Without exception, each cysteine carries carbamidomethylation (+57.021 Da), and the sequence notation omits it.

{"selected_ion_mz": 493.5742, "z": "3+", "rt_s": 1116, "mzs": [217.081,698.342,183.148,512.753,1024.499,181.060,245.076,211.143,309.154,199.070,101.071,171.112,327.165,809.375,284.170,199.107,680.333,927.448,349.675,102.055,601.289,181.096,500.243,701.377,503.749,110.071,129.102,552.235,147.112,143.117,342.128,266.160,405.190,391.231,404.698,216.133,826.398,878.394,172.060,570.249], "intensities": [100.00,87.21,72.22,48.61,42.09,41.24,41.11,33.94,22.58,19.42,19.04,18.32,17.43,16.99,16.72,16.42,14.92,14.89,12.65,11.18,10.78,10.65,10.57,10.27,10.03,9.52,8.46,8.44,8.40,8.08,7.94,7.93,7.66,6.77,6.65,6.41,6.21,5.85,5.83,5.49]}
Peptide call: DEPLPTQPTSEHK
ID confidence: 99%
Elemental formula: C63H99N17O24 | Calculated monoisotopic mass: 1477.7049 Da | Mass error: -2.8 ppm | Explained intensity: 87% | Backbone bonds with an ion: 10 of 12 | From protein: 40S ribosomal protein S3 (LOC116301252, A0A6P8IHX1) | Residues: 215-227 | Neutral mass: 1477.701 Da | Order taken from the database: D1-E2, S10-E11
Ions assigned: y(1) = 147.112 | y(2) = 284.170 | y(4) = 500.243 | y(5) = 601.289 | y(6) = 698.342 | y(6) 2+ = 349.675 | y(7) = 826.398 | y(8) = 927.448 | y(9) = 1024.499 | y(9) 2+ = 512.753 | b(2) = 245.076 | b(3) = 342.128 | y(1)-H2O = 129.102 | y(2)-H2O = 266.160 | y(6)-H2O = 680.333 | y(7)-NH3 = 809.375 | y(7)-H2O 2+ = 404.698 | y(7)-NH3 2+ = 405.190 | y(9)-H2O 2+ = 503.749 | a(2) = 217.081 | int(PT-CO) = 171.112 | int(PT-H2O) = 181.096 | int(PL-CO) = 183.148 | int(PT) = 199.107 | int(PL) = 211.143 | int(PTQ-H2O) = 309.154 | int(PTQ) = 327.165 | int(PTSEH) = 552.235 | imm. Q = 101.071 | imm. E = 102.055 | imm. H = 110.071

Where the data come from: Organism(s): Actinia fragacea. Recorded for this sample: extract: SDT buffer protein extract, trypsin digest. Enzyme: trypsin. Instrument: Q Exactive HF (fragmentation by HCD).